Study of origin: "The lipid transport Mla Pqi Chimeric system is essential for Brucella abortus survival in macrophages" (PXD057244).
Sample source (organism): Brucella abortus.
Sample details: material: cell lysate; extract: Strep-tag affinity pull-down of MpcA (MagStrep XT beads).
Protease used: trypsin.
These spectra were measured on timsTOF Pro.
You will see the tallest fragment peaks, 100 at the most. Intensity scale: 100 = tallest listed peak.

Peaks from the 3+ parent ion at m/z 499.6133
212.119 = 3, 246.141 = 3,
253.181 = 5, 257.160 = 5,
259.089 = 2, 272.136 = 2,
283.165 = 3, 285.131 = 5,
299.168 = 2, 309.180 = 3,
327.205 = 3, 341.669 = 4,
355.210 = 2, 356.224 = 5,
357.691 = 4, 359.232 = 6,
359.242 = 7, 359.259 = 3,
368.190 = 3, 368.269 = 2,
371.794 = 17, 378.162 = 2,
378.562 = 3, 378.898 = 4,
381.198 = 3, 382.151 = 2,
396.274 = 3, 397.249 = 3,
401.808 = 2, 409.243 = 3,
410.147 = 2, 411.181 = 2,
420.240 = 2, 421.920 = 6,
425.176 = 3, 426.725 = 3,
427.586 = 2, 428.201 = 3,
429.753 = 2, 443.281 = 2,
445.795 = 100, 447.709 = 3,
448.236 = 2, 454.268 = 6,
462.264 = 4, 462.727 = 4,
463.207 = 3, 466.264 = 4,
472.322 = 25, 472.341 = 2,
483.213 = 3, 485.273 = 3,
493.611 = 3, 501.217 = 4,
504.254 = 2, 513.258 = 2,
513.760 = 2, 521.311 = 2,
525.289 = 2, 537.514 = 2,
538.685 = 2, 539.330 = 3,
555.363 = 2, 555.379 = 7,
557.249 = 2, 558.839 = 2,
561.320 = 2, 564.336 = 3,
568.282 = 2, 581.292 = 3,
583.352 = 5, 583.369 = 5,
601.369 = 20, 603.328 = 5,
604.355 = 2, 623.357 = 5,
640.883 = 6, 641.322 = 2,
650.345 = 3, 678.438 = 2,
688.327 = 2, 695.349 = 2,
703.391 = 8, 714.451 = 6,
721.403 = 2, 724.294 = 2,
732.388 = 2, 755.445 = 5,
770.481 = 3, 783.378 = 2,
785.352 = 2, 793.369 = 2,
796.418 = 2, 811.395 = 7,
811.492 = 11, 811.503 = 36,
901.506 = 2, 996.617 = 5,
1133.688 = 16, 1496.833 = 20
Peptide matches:
* TDFHGKPLELIAR, 99%
Modified residues: none
Monoisotopic mass: 1495.8147 Da
Error: +2.2 ppm
Bond coverage: 8 of 12
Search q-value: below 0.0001
Protein match: Glutamate--cysteine ligase (BruAb2_0469, Q578P3)
Protein's organism: Brucella abortus
Neutral mass: 1495.818 Da
Order not shown by the fragments: T1-D2, G5-K6, I11-R13
Peak identities: y3 = 359.242; y7-H2O(2+) = 397.249; internal HGKP = 420.240; y11(3+) = 427.586; y4 = 472.322; precursor-H2O(3+) = 493.611; b4 = 501.217; b9-H2O(2+) = 504.254; b9(2+) = 513.258; b9(2+) 13C = 513.760; y10-NH3(2+) = 558.839; y5-H2O = 583.352; y5 = 601.369; y11(2+) = 640.883; y6 = 714.451; b7 = 783.378; y7 = 811.503; y9 = 996.617; y10 = 1133.688; precursor = 1496.833